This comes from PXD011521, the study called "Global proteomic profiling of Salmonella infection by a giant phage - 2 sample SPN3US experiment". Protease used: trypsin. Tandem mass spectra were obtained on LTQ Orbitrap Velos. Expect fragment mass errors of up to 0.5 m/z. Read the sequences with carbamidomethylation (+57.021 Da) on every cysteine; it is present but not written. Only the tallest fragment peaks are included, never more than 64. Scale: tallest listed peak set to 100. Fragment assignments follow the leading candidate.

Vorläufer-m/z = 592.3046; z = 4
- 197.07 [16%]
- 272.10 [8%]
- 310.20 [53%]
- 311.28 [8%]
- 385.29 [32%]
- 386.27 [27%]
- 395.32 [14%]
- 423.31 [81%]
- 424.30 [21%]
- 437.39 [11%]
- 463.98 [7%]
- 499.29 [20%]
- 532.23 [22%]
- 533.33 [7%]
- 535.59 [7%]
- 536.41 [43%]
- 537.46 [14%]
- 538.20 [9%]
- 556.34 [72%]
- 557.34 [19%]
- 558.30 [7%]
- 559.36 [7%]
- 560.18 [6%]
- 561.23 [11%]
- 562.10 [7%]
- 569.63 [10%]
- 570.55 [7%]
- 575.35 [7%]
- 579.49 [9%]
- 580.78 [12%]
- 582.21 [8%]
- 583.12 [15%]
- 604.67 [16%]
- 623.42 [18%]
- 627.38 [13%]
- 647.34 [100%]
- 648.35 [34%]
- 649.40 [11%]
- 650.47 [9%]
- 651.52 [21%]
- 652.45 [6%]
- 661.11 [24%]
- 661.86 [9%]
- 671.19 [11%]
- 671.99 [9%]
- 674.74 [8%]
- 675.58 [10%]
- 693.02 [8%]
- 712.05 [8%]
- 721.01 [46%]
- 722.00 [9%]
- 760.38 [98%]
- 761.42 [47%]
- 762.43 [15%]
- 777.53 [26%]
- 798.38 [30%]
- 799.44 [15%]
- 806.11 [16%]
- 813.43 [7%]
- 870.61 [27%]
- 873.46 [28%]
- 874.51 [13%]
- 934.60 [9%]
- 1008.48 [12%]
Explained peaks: 272.10 = y2 +PR; 499.29 = y4 +IN; 556.34 = y5 +G; 627.38 = y6 +A; 813.43 = y8 +GE; 463.98 = y9(2+) +L; 536.41 = y16(3+); 575.35 = b5; 579.49 = b11(2+); 721.01 = b14(2+) +AIV; 777.53 = b15(2+) +L; 806.11 = b16(2+) +G; 870.61 = b17(2+) +E; 934.60 = b19(2+) +AG; 712.05 = b14-H2O(2+)
Candidate: QGFELDATHGTAIVLGEAGINPR (prob. 99%)
Matched intensity: 24%
Cleavages seen: 10 of 22
Order not fixed by the main ion series: Q1-L5, D6-A7, T8-T11, A12-V14, I20-N21, P22-R23